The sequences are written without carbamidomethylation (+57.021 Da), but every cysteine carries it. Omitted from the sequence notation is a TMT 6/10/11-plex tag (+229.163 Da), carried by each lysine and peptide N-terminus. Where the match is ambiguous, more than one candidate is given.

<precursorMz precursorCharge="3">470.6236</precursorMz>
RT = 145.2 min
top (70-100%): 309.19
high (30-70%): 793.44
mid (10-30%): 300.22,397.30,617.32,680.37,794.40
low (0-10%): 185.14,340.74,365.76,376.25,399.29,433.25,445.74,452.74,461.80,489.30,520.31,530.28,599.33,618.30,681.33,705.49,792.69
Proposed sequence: FFGVIPSGK
ID confidence: 99%
PTMs: only the fixed ones | Formula: C63[13C]8H110N12[15N]2O15 | Bond coverage: 5 of 8 | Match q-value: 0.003 | Neutral mass: 1408.849 Da | Order not shown by the fragments: F1-V4
Peak assignments:
  309.19 y4++
  793.44 b5
  300.22 y4-H2O++
  617.32 y4
  397.30 b5++
  680.37 b4
  794.40 b5 isotope
  520.31 y3
  433.25 y2
  599.33 y4-H2O
  365.76 y5++
  618.30 y4 isotope
  445.74 b6++
  681.33 b4 isotope
  376.25 y1

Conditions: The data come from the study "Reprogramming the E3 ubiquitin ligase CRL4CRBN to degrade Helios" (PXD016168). Sample organism: Homo sapiens. Conditions of this sample: run type: fraction series; strain: Jurkat; material: cells; health: T-cell acute lymphoblastic leukemia cell line; time: 4 hours; tmt channels: vehicle (DMSO) x3, ALV1 1 µM, ALV2 1 µM; fraction: 6. Proteolysis was carried out with trypsin. Peptides were fragmented with CID and the spectra were recorded on Orbitrap Fusion Lumos. Low-resolution MS/MS; allow 0.5 m/z on fragment masses.